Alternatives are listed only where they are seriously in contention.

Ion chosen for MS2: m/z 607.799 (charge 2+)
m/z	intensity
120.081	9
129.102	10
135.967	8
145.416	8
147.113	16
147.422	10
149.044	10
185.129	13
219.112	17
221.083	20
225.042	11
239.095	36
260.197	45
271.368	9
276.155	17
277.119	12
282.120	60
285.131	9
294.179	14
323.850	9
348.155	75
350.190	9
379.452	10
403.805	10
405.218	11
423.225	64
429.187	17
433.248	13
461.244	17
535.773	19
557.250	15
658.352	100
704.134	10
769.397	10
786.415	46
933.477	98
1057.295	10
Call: SGHFQPTEVGR
Match confidence: 90%
Monoisotopic mass: 1213.5840 Da
Share of listed intensity explained: 42%
Source protein: U5 small nuclear ribonucleoprotein 200 kDa helicase (LOC113505650, A0A7E5WTU0)
Order taken from the database: S1-G2, P6-R11
Ion assignments:
* 120.081 = Imm-F
* 282.120 = b3
* 429.187 = b4
* 535.773 = y9^2
* 557.250 = b5
* 658.352 = y6
* 786.415 = y7
* 933.477 = y8

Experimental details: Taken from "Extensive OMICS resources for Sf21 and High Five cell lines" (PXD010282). Species listed for the study: Spodoptera frugiperda and Trichoplusia ni. Peptides were produced with trypsin as the protease. Processing: isotope clusters collapsed and converted to charge 1; other peaks left as measured.